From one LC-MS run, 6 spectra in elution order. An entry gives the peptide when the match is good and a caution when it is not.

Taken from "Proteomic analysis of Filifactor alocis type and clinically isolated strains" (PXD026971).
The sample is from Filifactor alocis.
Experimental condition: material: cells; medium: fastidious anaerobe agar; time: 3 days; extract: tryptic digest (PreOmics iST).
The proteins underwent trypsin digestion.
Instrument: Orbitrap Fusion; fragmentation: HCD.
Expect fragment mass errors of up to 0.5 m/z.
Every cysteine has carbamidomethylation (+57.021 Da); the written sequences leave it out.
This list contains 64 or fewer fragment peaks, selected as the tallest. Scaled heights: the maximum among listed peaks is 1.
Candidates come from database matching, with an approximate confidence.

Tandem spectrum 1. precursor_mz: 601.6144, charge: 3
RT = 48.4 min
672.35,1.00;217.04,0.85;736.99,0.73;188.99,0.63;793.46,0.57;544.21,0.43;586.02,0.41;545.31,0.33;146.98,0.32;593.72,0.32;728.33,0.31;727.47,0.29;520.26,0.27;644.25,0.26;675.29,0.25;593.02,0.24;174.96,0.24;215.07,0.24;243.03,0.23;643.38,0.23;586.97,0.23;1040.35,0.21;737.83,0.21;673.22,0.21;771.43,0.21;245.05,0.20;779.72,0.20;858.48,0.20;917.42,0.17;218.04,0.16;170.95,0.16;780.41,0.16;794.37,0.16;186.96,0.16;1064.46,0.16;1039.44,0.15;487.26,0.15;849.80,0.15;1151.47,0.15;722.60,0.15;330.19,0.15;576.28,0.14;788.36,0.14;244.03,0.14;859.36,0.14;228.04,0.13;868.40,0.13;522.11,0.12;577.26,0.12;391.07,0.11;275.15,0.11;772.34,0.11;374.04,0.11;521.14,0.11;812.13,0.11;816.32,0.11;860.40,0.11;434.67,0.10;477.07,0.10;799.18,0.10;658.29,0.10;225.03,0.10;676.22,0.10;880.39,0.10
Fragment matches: 174.96 = y1 | 374.04 = y3 | 487.26 = y4 | 544.21 = y5 | 780.41 = y7 | 434.67 = y8(2+) | 1039.44 = y10 | 520.26 = y10(2+) | 586.02 = y11(2+) | 217.04 = b2 | 330.19 = b3 | 228.04 = y2-18 | 188.99 = a2 | 391.07 = y11(3+) or y7(2+) | 643.38 = y6 or y12(2+)
Peptide candidates:
- SEIEGDMGDSHVGLQAR at M+2 (0.99)

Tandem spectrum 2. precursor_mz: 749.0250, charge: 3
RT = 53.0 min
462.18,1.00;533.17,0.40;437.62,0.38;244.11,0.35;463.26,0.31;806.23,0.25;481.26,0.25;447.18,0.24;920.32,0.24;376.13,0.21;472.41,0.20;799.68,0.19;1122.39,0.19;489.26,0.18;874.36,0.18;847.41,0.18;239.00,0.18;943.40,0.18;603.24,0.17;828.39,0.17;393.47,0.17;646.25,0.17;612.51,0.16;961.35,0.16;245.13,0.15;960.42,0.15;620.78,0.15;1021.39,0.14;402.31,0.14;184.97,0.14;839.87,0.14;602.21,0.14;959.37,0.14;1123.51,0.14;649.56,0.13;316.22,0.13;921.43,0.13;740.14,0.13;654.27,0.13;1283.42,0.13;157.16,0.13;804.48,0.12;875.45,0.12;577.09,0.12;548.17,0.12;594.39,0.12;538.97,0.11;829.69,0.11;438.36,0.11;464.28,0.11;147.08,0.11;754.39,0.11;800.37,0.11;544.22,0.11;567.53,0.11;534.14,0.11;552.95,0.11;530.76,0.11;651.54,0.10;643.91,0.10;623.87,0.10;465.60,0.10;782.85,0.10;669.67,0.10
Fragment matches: 147.08 = y1 | 462.18 = y4 | 533.17 = y5 | 646.25 = y6 | 806.23 = y7 | 1283.42 = y11 | 239.00 = b2 | 376.13 = b3 | 489.26 = b4 | 602.21 = b5 | 402.31 = b7(2+) | 874.36 = b8 | 437.62 = b8(2+) | 961.35 = b9 | 481.26 = b9(2+) | 799.68 = b14(2+) | 943.40 = b9-18 | 847.41 = b15-18(2+) | 463.26 = y4+i | 534.14 = y5+i | 875.45 = b8+i
Peptide candidates:
- THHIISNASCTTN[Deamidated]CLAPFAK at M+1 (0.45)
- THHIISN[Deamidated]ASCTTNCLAPFAK at M+1 (0.40)

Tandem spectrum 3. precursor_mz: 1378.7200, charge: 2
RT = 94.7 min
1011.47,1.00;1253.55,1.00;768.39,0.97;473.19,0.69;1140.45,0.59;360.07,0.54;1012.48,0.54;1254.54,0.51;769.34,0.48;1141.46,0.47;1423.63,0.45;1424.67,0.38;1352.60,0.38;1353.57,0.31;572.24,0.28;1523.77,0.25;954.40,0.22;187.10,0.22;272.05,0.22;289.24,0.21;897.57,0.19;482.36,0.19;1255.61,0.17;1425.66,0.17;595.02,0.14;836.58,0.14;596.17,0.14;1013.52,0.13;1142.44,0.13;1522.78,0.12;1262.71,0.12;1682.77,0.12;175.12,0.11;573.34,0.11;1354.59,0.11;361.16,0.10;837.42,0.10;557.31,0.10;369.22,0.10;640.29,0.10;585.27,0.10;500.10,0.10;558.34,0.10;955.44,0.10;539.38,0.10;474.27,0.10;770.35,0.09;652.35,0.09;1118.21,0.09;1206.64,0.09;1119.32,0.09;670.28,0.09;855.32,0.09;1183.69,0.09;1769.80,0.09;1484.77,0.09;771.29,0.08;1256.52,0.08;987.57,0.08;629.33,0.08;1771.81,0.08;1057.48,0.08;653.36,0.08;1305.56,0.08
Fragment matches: 175.12 = y1 | 289.24 = y2 | 360.07 = y3 | 473.19 = y4 | 572.24 = y5 | 768.39 = y7 | 897.57 = y8 | 954.40 = y9 | 1011.47 = y10 | 1140.45 = y11 | 1253.55 = y12 | 1352.60 = y13 | 1423.63 = y14 | 1522.78 = y15 | 1682.77 = y16 | 1769.80 = y17 | 272.05 = b3 | 500.10 = b5 | 670.28 = b7 | 771.29 = b8 | 652.35 = b7-18 | 855.32 = b9-17 | 187.10 = a2 | 585.27 = a6 | 361.16 = y3+i | 474.27 = y4+i | 573.34 = y5+i | 769.34 = y7+i | 955.44 = y9+i | 1012.48 = y10+i | 1141.46 = y11+i | 1254.54 = y12+i | 1353.57 = y13+i | 1424.67 = y14+i
Peptide candidates:
- TIGIDLGTTNSCVAVLEGGEPVVIANR at M+1 (0.95)

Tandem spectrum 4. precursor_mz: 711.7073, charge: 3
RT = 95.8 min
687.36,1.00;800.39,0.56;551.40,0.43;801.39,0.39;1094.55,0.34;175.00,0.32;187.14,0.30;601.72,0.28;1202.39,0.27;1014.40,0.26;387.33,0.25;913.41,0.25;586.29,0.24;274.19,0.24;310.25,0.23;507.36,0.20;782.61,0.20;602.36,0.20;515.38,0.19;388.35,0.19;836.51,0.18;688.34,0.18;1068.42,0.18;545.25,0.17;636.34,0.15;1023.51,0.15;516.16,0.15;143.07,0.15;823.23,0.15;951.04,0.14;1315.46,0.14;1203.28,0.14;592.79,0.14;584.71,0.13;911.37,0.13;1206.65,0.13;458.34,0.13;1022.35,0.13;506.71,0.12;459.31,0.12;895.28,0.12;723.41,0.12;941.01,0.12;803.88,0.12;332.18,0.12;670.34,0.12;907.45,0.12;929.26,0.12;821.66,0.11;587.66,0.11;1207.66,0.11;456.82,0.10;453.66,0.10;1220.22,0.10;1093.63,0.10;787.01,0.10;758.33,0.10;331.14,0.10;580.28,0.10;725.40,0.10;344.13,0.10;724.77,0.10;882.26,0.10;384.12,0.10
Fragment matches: 175.00 = y1 | 274.19 = y2 | 387.33 = y3 | 458.34 = y4 | 586.29 = y5 | 687.36 = y6 | 800.39 = y7 | 913.41 = y8 | 1014.40 = y9 | 723.41 = y14(2+) | 332.18 = b3 | 551.40 = b12-18(2+) | 601.72 = b13-18(2+) | 670.34 = y6-17 or b7-18
Peptide candidates:
- TN[Deamidated]DIAGDGTTTATLLTQAIVR (0.95)
Mass error: +1.9 ppm

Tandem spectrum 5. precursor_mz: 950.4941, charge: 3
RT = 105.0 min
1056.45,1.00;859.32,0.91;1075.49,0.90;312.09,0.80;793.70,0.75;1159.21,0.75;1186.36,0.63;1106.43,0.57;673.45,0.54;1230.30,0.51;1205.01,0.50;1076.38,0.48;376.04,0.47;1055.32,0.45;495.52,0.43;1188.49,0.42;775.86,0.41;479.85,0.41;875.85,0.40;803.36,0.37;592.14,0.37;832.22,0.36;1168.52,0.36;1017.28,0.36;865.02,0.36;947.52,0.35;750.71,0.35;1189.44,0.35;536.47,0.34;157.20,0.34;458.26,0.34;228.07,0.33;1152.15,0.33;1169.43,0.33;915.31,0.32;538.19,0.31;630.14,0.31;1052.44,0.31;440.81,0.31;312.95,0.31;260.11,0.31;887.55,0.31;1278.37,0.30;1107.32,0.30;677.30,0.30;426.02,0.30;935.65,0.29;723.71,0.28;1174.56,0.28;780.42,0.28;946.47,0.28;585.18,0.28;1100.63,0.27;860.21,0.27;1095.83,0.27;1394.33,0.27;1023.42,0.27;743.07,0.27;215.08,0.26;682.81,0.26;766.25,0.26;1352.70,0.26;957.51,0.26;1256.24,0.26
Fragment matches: 260.11 = y2 | 673.45 = y7 | 859.32 = y9 | 946.47 = y10 | 1075.49 = y11 | 1188.49 = y12 | 750.71 = y15(2+) | 832.22 = y16(2+) | 915.31 = b9 | 1186.36 = b12 | 723.71 = b14(2+) | 887.55 = b17(2+) | 1174.56 = b23(2+) | 585.18 = b6-18 | 860.21 = y9+i | 1076.38 = y11+i | 1189.44 = y12+i
Peptide candidates:
- IGAVDFLAQGTIYPDVIESGEGDAAVIK at M+1 (0.90)

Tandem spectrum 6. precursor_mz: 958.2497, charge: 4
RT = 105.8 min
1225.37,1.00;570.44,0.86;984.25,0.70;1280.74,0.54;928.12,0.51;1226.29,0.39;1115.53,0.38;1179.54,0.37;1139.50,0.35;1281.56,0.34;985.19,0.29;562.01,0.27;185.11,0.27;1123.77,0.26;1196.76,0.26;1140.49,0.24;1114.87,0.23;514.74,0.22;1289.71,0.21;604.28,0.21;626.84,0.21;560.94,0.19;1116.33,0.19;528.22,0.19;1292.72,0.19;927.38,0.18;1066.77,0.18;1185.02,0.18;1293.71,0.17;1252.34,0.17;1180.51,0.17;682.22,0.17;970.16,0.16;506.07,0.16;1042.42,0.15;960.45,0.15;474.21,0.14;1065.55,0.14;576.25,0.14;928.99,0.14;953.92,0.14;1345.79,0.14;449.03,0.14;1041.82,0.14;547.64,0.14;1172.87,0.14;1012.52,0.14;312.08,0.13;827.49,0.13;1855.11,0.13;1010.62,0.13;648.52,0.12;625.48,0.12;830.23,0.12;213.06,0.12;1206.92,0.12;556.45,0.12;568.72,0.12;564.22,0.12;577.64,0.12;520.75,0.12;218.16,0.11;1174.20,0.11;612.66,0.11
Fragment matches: 218.16 = y2 | 528.22 = y4 | 1065.55 = y9 | 562.01 = y10(2+) | 1179.54 = y11 | 1292.72 = y12 | 927.38 = y17(2+) | 984.25 = y18(2+) | 1041.82 = y19(2+) | 1115.53 = y20(2+) | 1196.76 = y21(2+) | 1225.37 = y22(2+) | 1123.77 = y30(3+) | 1172.87 = y31(3+) | 213.06 = b2 | 576.25 = b5 | 449.03 = b8(2+) | 506.07 = b9(2+) | 1139.50 = b10 | 570.44 = b10(2+) | 626.84 = b11(2+) | 185.11 = a2 | 1140.49 = b10+i | 1180.51 = y11+i | 1293.71 = y12+i
Peptide candidates:
- VLTM[Oxidation]DLHANQIQGYFDIPVDHLLGGPILVDYFAK at M+1 (0.98)